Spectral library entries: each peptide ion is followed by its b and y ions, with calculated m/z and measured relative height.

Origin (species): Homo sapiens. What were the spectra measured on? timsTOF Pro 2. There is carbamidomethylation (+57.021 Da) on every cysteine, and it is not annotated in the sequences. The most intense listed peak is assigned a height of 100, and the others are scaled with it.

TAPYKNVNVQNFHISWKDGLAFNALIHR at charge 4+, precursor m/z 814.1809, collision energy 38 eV
270.145 67 b3+
312.178 45 y2+
362.217 41 y6++
425.262 38 y3+
435.751 47 y7++
494.267 63 b9++
538.346 7 y4+
558.296 49 b10++
561.303 22 b5+
609.383 50 y5+
613.836 81 y11++
675.346 33 b6+
677.883 45 y12++
723.426 46 y6+
757.381 56 b13++
770.923 32 y13++
774.414 85 b7+
813.923 87 b14++
814.439 100 y14++
870.494 45 y7+
870.981 43 y15++
888.457 25 b8+
939.510 54 y16++
941.532 37 y8+
950.479 40 b16++
987.526 25 b9+
1013.044 38 y17++
1014.526 52 b17++
1054.616 45 y9+
1070.066 45 y18++
1072.040 40 b18++
1111.637 30 y10+
1115.584 5 b10+
1134.095 19 y19++
1157.092 41 b20++
1229.627 17 b11+
1240.651 14 y21++
1266.145 23 b22++
1376.696 19 b12+
1540.838 12 y13+

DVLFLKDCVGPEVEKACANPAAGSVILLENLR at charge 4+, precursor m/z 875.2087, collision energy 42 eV
328.187 28 b3+
402.246 30 y3+
475.255 43 b4+
531.289 27 y4+
588.339 26 b5+
644.373 22 y5+
676.898 24 y13++
687.342 24 b12++
757.457 100 y6+
870.541 55 y7+
969.609 17 y8+
1016.498 20 b18++
1056.641 14 y9+
1073.519 74 b19++
1090.560 20 b9+
1113.663 31 y10+
1147.582 21 b10+
1157.564 30 b21++
1184.700 4 y11+
1255.737 19 y12+
1265.109 20 b24++
1314.643 21 b25++
1371.186 22 b26++
1472.745 12 b13+

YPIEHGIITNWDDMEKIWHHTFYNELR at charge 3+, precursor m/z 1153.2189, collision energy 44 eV
374.207 46 b3+
822.426 85 y12++
923.499 42 b8+
1028.496 74 b17++
1079.527 28 y8+
1138.589 100 b10+
1190.065 36 b19++
1216.586 34 y9+
1439.695 23 b12+
1478.203 43 y23++
1554.722 13 b13+

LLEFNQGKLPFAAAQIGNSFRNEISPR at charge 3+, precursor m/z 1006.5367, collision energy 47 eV
638.823 79 y11++
695.365 76 y12++
745.388 65 b6+
750.914 72 b14++
802.409 44 b7+
957.018 65 b18++
988.011 51 y18++
1043.588 25 b9+
1044.553 100 y19++
1108.600 44 y20++
1201.140 95 y22++
1258.162 64 y23++
1273.661 79 b23++
1330.203 88 b24++
1396.217 48 y25++

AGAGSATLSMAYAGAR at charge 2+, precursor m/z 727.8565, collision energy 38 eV
246.156 12 y2+
257.124 13 b4+
303.178 14 y3+
344.156 23 b5+
374.215 20 y4+
415.194 15 b6+
516.241 19 b7+
537.278 62 y5+
608.315 45 y6+
629.325 25 b8+
716.357 11 b9+
739.356 36 y7+
826.388 100 y8+
847.398 5 b10+
918.435 10 b11+
939.472 56 y9+
1040.519 93 y10+
1081.498 12 b12+
1111.556 33 y11+
1152.535 11 b13+
1198.589 21 y12+
1255.610 9 y13+
1326.647 11 y14+

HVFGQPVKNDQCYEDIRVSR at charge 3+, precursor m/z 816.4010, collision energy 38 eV
237.135 56 b2+
315.706 100 y5++
569.283 7 b5+
630.405 64 y5+
666.336 43 b6+
1032.500 32 y17++
1106.034 44 y18++
1325.627 47 y10+

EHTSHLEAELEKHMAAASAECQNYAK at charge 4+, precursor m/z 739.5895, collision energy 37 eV
267.109 100 b2+
453.209 98 b8++
495.256 54 y4+
592.247 35 b5+
623.315 54 y5+
783.345 42 y6+
834.374 30 b7+
905.411 22 b8+
912.388 39 y7+
983.425 41 y8+
1025.970 66 y18++
1070.457 37 y9+
1141.494 8 y10+
1147.538 12 b10+
1182.552 25 y21++
1212.531 24 y11+

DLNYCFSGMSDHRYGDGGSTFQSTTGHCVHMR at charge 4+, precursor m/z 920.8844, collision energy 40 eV
306.159 30 y2+
343.161 60 b3+
420.192 62 y6++
443.218 94 y3+
448.703 58 y7++
499.226 76 y8++
506.225 35 b4+
542.287 8 y4+
666.255 67 b5+
702.317 43 y5+
792.322 27 b13++
813.324 31 b6+
839.376 48 y6+
853.380 48 y15++
881.891 55 y16++
896.398 55 y7+
900.356 33 b7+
939.404 59 y17++
957.377 100 b8+
959.878 54 b16++
997.445 41 y8+
1060.415 45 b19++
1098.493 33 y9+
1184.473 56 b21++
1185.525 40 y10+
1196.027 34 y21++
1421.577 6 b26++

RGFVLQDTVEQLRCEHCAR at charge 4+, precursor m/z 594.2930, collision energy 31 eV
361.198 26 b3+
406.187 26 y3+
459.246 27 b8++
460.267 100 b4+
494.714 32 y7++
543.246 8 y4+
551.256 27 y8++
573.301 41 b10++
573.351 97 b5+
615.285 47 y9++
672.288 24 y5+
679.806 52 y10++
701.409 45 b6+
729.340 62 y11++
779.864 42 y12++
816.436 48 b7+
832.319 3 y6+
837.378 96 y13++
901.407 56 y14++
916.460 35 b15++
917.484 14 b8+
957.949 32 y15++
1016.552 27 b9+
1229.563 15 y9+

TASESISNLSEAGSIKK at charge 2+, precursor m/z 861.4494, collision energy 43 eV
275.208 96 y2+
388.292 40 y3+
389.167 95 b4+
476.199 78 b5+
532.345 71 y5+
589.283 70 b6+
603.382 27 y6+
676.315 41 b7+
732.425 73 y7+
819.457 52 y8+
903.442 92 b9+
932.541 100 y9+
1133.616 70 y11+
1246.700 51 y12+
1333.732 43 y13+

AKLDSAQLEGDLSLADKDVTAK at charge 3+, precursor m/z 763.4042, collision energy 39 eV
313.223 53 b3+
319.198 56 y3+
418.266 58 y4+
424.230 76 y8++
428.250 52 b4+
507.267 60 b10++
515.282 88 b5+
524.288 81 y10++
533.293 36 y5+
564.780 55 b11++
580.830 98 y11++
586.320 47 b6+
661.388 100 y6+
664.838 71 b13++
666.854 40 y13++
714.378 54 b7+
721.380 52 b14++
731.375 65 y14++
776.415 64 y7+
827.462 34 b8+
847.452 66 y8+
851.947 71 y16++
887.465 18 y17++
930.981 87 y18++
935.973 24 b18++
956.505 41 b9+
960.536 26 y9+
988.495 70 y19++
1036.031 52 b20++
1045.037 66 y20++
1047.568 43 y10+
1071.550 62 b21++
1109.084 48 y21++
1128.553 8 b11+
1160.652 36 y11+
1241.637 49 b12+
1328.669 45 b13+
1332.701 41 y13+
1441.753 16 b14+
1461.743 55 y14+

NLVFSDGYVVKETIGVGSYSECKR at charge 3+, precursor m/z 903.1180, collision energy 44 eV
327.203 100 b3+
543.256 18 y9++
561.303 48 b5+
571.767 62 y10++
676.348 27 b12++
679.319 31 y5+
783.414 60 b14++
842.383 20 y6+
896.415 29 b8+
906.470 71 y16++
929.415 12 y7+
986.436 37 y8+
1085.504 11 y9+
1117.542 38 y20++
1142.526 10 y10+
1191.076 56 y21++
1240.610 20 y22++
1356.658 17 y12+
1452.737 28 b13+